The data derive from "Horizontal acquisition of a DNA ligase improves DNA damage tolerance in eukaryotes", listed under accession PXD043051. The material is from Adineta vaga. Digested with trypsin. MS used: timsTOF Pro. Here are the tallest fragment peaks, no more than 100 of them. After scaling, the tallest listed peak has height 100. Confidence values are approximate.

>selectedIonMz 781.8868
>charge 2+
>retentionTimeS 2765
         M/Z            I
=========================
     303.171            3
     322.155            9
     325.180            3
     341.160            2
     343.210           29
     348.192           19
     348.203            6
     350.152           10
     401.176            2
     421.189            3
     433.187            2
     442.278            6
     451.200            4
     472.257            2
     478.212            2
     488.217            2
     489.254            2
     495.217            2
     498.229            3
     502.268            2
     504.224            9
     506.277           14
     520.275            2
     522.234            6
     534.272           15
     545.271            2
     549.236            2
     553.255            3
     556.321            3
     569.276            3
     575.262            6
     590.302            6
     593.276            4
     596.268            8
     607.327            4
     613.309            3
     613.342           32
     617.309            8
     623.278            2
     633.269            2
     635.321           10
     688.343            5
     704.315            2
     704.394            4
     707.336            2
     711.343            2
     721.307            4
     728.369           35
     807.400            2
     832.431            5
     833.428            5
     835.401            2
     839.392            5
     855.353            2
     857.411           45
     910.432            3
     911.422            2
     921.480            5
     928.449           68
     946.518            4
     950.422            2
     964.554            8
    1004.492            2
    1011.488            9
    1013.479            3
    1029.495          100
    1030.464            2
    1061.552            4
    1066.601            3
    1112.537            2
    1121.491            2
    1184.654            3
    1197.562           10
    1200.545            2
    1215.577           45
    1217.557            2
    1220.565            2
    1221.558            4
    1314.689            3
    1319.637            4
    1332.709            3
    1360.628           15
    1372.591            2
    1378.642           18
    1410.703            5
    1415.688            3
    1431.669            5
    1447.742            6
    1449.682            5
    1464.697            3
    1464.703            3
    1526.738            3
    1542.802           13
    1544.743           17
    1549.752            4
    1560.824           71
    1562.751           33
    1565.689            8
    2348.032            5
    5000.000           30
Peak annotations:
* 343.210 = y3 +PAR
* 442.278 = y4 +V
* 556.321 = y5 +N
* 613.342 = y6 +G
* 728.369 = y7 +D
* 857.411 = y8 +E
* 928.449 = y9 +A
* 1029.495 = y10 +T
* 1215.577 = y11 +W
* 1378.642 = y12 +Y
* 1449.682 = y13 +A
* 348.192 = b3 +LAY
* 534.272 = b4 +W
* 635.321 = b5 +T
* 835.401 = b7 +AE
* 950.422 = b8 +D
* 1121.491 = b10 +GN
* 1220.565 = b11 +V
* 711.343 = y7-NH3
* 910.432 = y9-H2O
* 911.422 = y9-NH3
* 1011.488 = y10-H2O
* 1197.562 = y11-H2O
* 1360.628 = y12-H2O
* 1431.669 = y13-H2O
* 617.309 = b5-H2O
* 688.343 = b6-H2O
* 506.277 = a4
* 607.327 = a5
* 807.400 = a7
* 322.155 = internal YW-CO
* 350.152 = internal YW
* 421.189 = internal AYW
* 433.187 = internal YWT-H2O
* 451.200 = internal YWT
* 488.217 = internal WTAE
* 522.234 = internal AYWT
Suggested sequence: LAYWTAEDGNVPAR
ID confidence: 99%
Other candidates: -
Mods: none
Monoisotopic mass: 1561.7525 Da
Error: +4.2 ppm
Share of listed intensity explained: 60%
Bonds covered: 11 of 13
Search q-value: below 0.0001